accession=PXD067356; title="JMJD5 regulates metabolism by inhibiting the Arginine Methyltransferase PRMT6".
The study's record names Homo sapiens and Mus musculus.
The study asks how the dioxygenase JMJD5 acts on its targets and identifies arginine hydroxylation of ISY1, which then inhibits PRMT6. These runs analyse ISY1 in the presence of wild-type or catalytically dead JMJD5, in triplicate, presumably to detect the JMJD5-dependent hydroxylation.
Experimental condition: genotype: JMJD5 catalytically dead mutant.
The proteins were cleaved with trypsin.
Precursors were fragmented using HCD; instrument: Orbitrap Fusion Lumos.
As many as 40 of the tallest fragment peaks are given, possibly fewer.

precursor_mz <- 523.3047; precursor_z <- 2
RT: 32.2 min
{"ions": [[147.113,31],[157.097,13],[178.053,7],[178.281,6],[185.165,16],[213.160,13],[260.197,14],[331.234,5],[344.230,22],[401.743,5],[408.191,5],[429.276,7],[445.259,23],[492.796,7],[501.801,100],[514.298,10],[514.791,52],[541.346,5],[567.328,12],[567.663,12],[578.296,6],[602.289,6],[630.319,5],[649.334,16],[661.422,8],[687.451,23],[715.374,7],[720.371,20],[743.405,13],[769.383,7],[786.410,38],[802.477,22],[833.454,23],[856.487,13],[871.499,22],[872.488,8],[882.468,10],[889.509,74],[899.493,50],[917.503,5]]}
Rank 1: (carb)-LSDSRIALK [fairly confident]
Molecular formula: C44H80N14O15 | Theoretical neutral mass: 1044.5928 Da | Explained intensity: 60% | Cleavages seen: 7 of 8 | Observed mass: 1044.595 Da | Order not shown by the fragments: S4-R5
Annotation:
mz,ion
889.509,y8
514.791,prec-NH3++
899.493,b8
786.410,b7
147.113,y1
687.451,y6
445.259,y8++
344.230,y6++
871.499,y8-H2O
802.477,y7
260.197,y2
157.097,b1
514.298,prec-H2O++
882.468,b8-NH3
872.488,y8-NH3
715.374,b6
769.383,b7-NH3
602.289,b5
401.743,y7++
331.234,y3